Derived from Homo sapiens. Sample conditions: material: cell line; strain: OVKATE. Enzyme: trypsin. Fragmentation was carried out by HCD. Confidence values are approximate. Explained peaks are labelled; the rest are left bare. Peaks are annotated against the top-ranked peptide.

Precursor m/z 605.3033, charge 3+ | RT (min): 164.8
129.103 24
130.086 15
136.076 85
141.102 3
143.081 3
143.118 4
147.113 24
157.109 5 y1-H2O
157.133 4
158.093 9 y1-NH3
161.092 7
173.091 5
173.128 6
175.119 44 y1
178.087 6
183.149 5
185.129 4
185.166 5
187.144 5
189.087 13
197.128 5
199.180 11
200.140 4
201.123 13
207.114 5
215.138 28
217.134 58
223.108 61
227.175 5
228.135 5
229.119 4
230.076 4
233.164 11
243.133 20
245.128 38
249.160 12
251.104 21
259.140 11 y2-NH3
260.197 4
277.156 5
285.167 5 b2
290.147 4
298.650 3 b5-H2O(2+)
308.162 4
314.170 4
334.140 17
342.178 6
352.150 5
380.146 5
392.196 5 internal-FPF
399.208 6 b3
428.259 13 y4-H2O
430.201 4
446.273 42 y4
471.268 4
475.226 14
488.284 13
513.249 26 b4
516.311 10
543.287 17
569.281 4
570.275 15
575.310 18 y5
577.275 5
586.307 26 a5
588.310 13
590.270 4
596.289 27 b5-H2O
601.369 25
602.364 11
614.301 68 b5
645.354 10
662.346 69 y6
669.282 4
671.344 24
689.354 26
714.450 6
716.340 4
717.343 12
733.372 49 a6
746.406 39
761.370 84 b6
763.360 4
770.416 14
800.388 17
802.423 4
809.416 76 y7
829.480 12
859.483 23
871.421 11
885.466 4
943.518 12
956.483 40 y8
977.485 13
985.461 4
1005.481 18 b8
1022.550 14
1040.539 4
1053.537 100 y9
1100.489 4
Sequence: RQNNTFPFFSEGITR
Confidence in the match: almost certain
Molecular formula: C81H120N24O24; Monoisotopic mass: 1812.8907 Da; Precursor mass error: -1.5 ppm; Share of listed intensity explained: 43%; Bonds covered: 11 of 14; Protein: TBC1 domain family member 2A (TBC1D2, Q9BYX2); Protein positions: 286-300; Species: Homo sapiens; Stretches of unproven order: R1-Q2, G12-T14